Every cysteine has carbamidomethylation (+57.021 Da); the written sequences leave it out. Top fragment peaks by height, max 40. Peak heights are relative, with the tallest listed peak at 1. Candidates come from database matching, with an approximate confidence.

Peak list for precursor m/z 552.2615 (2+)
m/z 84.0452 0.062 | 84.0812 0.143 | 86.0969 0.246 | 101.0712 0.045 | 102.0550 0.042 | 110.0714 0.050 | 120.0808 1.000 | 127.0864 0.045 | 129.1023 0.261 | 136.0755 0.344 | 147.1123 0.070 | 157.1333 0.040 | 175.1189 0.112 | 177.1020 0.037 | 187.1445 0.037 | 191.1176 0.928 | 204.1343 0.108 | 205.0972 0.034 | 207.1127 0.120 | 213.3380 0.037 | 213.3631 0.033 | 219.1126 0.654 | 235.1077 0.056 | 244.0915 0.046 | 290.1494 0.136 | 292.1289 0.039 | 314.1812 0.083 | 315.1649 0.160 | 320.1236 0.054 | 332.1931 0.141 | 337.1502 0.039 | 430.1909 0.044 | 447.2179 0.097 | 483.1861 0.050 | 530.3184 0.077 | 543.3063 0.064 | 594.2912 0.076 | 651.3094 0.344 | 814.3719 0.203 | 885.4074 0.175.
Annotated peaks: 84.0452 Imm-Q-NH3, 84.0812 Imm-K-NH3, 101.0712 Imm-Q, 120.0808 Imm-F, 129.1023 y1-H2O, 136.0755 Imm-Y, 147.1123 y1, 177.1020 int(GF-CO), 191.1176 a2, 204.1343 y2, 205.0972 int(GF), 207.1127 int(AY-CO), 219.1126 b2, 235.1077 int(AY), 244.0915 int(DQ), 290.1494 b3, 292.1289 int(AYG), 314.1812 y3-H2O, 315.1649 y3-NH3, 320.1236 int(GFD), 332.1931 y3, 430.1909 y4-NH3, 447.2179 y4, 483.1861 int(YGFD), 594.2912 y5, 651.3094 y6, 814.3719 y7, 885.4074 y8
Best candidate: AFAYGFDQGK, probability 99%
Chemical formula: C52H70N12O15 | Matched intensity: 87% | Stretches of unproven order: A1-F2

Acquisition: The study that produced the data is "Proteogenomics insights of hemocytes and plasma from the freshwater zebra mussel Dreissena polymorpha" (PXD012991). The sample is from Dreissena polymorpha. Cleaved with trypsin. For these measurements the instrument was Q Exactive.